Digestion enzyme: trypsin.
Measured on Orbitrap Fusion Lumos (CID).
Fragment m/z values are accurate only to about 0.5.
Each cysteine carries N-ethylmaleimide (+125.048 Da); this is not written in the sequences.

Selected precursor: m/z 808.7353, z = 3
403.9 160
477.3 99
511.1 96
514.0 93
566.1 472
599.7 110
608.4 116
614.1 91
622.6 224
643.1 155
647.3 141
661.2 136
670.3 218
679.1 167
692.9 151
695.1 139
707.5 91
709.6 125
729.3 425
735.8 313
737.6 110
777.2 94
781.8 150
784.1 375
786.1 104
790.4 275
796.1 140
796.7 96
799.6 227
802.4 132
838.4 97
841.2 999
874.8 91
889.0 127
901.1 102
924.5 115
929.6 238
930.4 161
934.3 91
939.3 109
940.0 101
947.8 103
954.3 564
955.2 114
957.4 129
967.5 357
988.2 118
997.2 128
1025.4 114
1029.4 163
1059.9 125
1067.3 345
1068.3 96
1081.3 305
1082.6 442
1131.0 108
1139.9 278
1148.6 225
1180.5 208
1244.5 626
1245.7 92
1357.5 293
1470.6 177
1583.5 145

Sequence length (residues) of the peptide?
Length: 22 residues.

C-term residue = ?
Lysine, written K.

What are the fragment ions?
mz,ion
647.3,y(6)+
784.1,y(7)+ +H
841.2,y(8)+ +G
954.3,y(9)+ +I
1067.3,y(10)+ +L
1180.5,y(11)+ +L
729.3,y(14)++ +GGY
930.4,y(18)++
566.1,b(4)+
967.5,b(8)+
1081.3,b(10)+ +GG
1244.5,b(11)+ +Y
1357.5,b(12)+ +L
679.1,b(12)++
1470.6,b(13)+ +L
735.8,b(13)++
1583.5,b(14)+ +I
997.2,b(18)++
1082.6,b(20)++ +GL
1139.9,b(21)++ +N
670.3,b(12)-H2O++
939.3,a(8)+
622.6,b(11)++ or b(17)+++
955.2,y(9)+ isotope
1068.3,y(10)+ isotope

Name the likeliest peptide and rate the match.
#1 RFFDATNDGGYLLIGHSEGLNK [99%]